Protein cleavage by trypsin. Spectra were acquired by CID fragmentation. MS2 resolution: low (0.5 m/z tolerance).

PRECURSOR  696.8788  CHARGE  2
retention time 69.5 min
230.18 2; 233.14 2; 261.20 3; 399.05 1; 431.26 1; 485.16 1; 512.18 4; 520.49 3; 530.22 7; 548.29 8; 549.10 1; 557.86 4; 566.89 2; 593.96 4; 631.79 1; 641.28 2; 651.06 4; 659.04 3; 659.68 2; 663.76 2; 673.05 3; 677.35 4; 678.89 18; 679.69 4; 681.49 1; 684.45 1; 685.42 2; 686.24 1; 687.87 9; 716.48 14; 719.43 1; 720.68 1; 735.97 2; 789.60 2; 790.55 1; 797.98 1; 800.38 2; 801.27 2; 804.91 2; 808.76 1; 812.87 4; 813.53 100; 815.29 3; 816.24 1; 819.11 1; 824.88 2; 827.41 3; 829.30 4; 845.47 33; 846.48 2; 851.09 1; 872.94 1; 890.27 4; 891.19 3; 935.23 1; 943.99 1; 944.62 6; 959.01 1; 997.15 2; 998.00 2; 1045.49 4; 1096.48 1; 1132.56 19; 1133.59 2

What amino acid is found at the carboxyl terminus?
That is lysine (K).

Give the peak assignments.
y7+ 845.47, y10+ 1132.56, y6+ 716.48, precursor-H2O++ 687.87, b5+ 548.29, b5-H2O+ 530.22, y8+ 944.62, b6+ 677.35, y9+ 1045.49, y7-H2O+ 827.41, b2+ 261.20, a2+ 233.14, y10++ 566.89, b10+ 1133.59, y7+ 13C 846.48, b5+ 13C 549.10

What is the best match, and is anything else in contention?
FLSTVEPMDILK, probability 99%

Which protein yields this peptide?
Glutathione peroxidase (A7LAP1), residues 202 to 213 (not unique: other genes encoding it, 5).